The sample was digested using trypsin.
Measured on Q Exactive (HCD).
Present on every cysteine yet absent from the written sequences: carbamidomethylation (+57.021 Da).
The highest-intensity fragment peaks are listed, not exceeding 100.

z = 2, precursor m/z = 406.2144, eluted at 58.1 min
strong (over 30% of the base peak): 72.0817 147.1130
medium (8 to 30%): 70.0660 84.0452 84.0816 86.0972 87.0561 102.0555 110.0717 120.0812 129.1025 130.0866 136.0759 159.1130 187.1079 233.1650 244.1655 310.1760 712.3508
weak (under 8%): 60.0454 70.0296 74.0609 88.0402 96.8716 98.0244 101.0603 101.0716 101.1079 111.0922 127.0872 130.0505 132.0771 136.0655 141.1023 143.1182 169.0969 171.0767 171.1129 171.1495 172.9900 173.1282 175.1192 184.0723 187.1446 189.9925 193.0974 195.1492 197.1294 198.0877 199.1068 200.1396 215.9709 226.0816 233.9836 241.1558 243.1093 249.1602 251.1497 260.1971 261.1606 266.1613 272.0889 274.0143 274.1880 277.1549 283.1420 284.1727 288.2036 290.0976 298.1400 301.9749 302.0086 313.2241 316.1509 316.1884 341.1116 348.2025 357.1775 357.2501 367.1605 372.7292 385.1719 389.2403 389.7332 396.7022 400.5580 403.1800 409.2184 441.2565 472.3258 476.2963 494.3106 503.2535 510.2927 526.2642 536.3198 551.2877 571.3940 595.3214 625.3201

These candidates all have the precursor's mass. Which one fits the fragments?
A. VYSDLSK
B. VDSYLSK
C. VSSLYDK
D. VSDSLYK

Chosen: D (VSDSLYK). Matched fragment ions of the b and y series: 2 for A, 3 for B, 4 for C and 6 for D.

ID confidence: confident
Annotated peaks: 147.1130 is y1 +K; 310.1760 is y2 +Y; 510.2927 is y4 +SL; 625.3201 is y5 +D; 712.3508 is y6 +S; 187.1079 is b2 +VS; 129.1025 is y1-H2O; 130.0866 is y1-NH3; 169.0969 is b2-H2O; 159.1130 is a2; 249.1602 is internal LY-CO; 272.0889 is internal SDS-H2O; 277.1549 is internal LY; 290.0976 is internal SDS; 298.1400 is internal DSL-H2O; 316.1509 is internal DSL; 403.1800 is internal SDSL; 60.0454 is imm. S; 72.0817 is imm. V; 84.0816 is imm. K-NH3; 86.0972 is imm. L/I; 88.0402 is imm. D; 101.1079 is imm. K; 136.0759 is imm. Y